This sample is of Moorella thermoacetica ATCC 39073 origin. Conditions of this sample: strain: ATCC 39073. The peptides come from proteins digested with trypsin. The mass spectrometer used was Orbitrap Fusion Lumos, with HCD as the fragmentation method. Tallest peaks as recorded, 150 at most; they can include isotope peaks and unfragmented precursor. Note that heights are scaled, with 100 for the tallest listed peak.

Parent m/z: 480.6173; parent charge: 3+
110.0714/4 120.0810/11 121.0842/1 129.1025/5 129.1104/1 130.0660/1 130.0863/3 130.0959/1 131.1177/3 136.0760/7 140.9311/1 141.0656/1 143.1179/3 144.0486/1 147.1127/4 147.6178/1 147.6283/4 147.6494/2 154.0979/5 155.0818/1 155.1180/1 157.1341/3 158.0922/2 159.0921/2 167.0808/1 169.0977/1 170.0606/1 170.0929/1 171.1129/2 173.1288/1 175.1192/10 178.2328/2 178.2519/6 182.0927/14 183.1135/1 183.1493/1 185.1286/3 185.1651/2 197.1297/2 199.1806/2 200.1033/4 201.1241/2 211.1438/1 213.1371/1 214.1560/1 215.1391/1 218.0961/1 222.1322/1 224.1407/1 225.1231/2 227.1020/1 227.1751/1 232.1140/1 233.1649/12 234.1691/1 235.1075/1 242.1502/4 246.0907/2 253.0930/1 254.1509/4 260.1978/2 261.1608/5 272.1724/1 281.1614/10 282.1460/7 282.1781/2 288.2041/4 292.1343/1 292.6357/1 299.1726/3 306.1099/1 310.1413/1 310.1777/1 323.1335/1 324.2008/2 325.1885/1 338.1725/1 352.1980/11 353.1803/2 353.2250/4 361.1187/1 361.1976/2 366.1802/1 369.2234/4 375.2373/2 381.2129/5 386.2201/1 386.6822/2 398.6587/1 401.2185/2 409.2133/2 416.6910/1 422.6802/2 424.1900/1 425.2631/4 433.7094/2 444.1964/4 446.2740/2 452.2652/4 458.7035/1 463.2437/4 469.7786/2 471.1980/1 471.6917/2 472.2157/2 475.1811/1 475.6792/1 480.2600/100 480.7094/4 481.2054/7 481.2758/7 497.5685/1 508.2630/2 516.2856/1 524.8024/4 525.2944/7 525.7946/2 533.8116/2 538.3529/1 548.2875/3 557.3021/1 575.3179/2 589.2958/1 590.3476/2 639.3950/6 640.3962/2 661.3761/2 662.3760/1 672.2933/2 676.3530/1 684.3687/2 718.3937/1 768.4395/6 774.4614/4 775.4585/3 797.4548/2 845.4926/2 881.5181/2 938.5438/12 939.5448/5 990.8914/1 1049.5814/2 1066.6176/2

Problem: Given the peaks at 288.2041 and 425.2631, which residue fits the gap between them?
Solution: The spacing of 137.0590 matches histidine (H), whose residue mass is 137.0589.

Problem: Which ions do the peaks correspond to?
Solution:
m/z 233.1649: a2
m/z 938.5438: y8
m/z 352.1980: internal TLH
m/z 120.0810: imm(F)
m/z 175.1192: y1
m/z 525.2944: y9-17^2
m/z 768.4395: y6
m/z 639.3950: y5
m/z 261.1608: b2
m/z 939.5448: y8 13C
m/z 110.0714: imm(H)
m/z 425.2631: y3
m/z 524.8024: y9-18^2
m/z 288.2041: y2
m/z 299.1726: internal LQG
m/z 525.7946: y9-17^2 13C
m/z 1066.6176: y9
m/z 158.0922: y1-17
m/z 640.3962: y5 13C
m/z 533.8116: y9^2
m/z 590.3476: y10^2
m/z 1049.5814: y9-17
m/z 881.5181: y7
m/z 469.7786: y8^2
m/z 538.3529: y4
m/z 234.1691: a2 13C
m/z 121.0842: imm(F) 13C
m/z 213.1371: y3^2

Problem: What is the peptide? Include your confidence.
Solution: LFLQGLETLHLR (confidence 0.99)

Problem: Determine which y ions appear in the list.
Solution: y1, y2, y3, y4, y5, y6, y7, y8, y9 and y10.

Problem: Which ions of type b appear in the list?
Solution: b2.

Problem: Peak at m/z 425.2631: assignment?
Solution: Ion y3 is the peak at m/z 425.2631: the last 3 residues (HLR), charge 1+.